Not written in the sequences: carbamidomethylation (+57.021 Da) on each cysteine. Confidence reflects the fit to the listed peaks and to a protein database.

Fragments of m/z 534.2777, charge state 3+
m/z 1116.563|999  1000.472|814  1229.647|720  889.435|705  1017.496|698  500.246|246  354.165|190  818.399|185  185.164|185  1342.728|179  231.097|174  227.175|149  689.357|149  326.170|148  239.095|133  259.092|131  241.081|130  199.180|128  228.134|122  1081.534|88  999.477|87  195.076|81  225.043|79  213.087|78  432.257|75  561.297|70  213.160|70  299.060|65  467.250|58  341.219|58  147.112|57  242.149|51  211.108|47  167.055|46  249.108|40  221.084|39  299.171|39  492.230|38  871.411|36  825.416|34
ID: EEILVQAEQEREK
Conf.: 0.99
Elemental formula: C67H113N19O26
Monoisotopic mass: 1599.8104 Da
Precursor mass error: +0.5 ppm
Intensity explained: 86%
Bond coverage: 10 of 12
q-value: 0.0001
Protein match: Guanine nucleotide-binding protein-like 3 homolog (nst-1, Q21086)
Location: 59-71
Residues whose order the peaks leave open: R11-E12
Assigned peaks: y9 at 1116.563, y8-17 at 1000.472, y10 at 1229.647, y7 at 889.435, y8 at 1017.496, y8-18^2+ at 500.246, b3-18 at 354.165, y6 at 818.399, int LV-28 at 185.164, y11 at 1342.728, a2 at 231.097, int IL at 227.175, y5 at 689.357, b2 at 259.092, b2-18 at 241.081, int IL-28 at 199.180, int VQ at 228.134, y8-18 at 999.477, y3 at 432.257, y4 at 561.297, int LV at 213.160, b4-18 at 467.250, int LVQ at 341.219, y1 at 147.112, int VQA at 299.171

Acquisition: Sample: Caenorhabditis elegans. Recorded for this sample: material: whole worm lysate, RNA bait pulldown; time: gravid adult; medium: NGM plates with E. coli HB101. Digested with trypsin. Mass spectrometer used: Q Exactive. Peaks come from MaxQuant's processed lists, in which most multiply charged fragments are given as 1+.